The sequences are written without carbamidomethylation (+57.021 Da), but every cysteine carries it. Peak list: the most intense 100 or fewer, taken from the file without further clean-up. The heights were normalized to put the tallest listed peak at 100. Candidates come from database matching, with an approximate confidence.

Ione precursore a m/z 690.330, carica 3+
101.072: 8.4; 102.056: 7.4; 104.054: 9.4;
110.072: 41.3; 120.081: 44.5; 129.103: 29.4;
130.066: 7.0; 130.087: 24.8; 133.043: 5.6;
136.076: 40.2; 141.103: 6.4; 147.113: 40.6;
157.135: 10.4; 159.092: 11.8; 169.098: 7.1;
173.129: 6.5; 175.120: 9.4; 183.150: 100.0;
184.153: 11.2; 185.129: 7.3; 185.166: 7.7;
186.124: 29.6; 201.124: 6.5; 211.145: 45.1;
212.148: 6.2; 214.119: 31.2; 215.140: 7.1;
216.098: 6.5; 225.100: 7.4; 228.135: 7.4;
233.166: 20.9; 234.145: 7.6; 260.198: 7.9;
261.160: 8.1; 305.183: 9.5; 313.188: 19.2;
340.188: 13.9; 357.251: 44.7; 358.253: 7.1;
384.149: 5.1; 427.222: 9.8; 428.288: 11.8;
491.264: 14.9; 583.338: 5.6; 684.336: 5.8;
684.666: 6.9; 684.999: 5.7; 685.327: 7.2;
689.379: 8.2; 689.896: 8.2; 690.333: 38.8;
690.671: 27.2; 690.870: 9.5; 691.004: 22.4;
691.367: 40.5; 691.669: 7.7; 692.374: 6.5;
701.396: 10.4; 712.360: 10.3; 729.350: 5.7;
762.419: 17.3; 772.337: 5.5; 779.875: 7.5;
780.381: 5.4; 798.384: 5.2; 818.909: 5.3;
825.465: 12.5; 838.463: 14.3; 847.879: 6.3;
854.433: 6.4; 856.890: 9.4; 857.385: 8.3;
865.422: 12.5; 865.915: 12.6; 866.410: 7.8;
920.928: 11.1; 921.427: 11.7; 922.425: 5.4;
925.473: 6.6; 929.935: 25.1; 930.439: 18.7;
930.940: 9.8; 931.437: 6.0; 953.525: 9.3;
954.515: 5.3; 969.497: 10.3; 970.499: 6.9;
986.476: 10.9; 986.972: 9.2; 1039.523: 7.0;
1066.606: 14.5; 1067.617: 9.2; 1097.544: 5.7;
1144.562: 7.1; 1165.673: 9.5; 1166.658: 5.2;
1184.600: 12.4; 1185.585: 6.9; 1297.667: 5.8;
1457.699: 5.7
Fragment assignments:
147.113  y1
260.198  y2
357.251  y3
428.288  y4
701.396  y6
838.463  y7
969.497  y8
1097.544  y9
1184.600  y10
1297.667  y11
1457.699  y12
729.350  y12++
779.875  y13++
865.422  y15++
929.935  y16++
986.476  y17++
211.145  b2
340.188  b3
772.337  b7
856.890  b15++
129.103  y1-H2O
130.087  y1-NH3
920.928  y16-H2O++
847.879  b15-H2O++
183.150  a2
684.336  precursor-H2O+++
141.103  internal-AP-CO
169.098  internal-AP
173.129  internal-LS-CO
201.124  internal-LS
216.098  internal-NT
225.100  internal-HS
101.072  Q immonium
102.056  E immonium
104.054  M immonium
110.072  H immonium
133.043  C(cam) immonium
159.092  W immonium
184.153  a2 isotope
212.148  b2 isotope
358.253  y3 isotope
684.666  precursor-H2O+++ isotope
684.999  precursor-H2O+++ 2nd isotope
685.327  precursor-H2O+++ 3rd isotope
780.381  y13++ isotope
857.385  b15++ isotope
921.427  y16-H2O++ isotope
930.439  y16++ isotope
930.940  y16++ 2nd isotope
931.437  y16++ 3rd isotope
970.499  y8 isotope
986.972  y17++ isotope
Interpretation: PLEGNTCLSQMHSWAPLK
How sure: 0.90
Elemental formula: C90H141N25O27S2
Cleavages seen: 15 of 17
Protein: Sorting nexin-29 (SNX29, Q8TEQ0)
Protein positions: 376-393
Protein's organism: Homo sapiens
Residues the ladder does not order: G4-N5, S13-W14

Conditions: Species sampled: Homo sapiens. Dissociation method: HCD.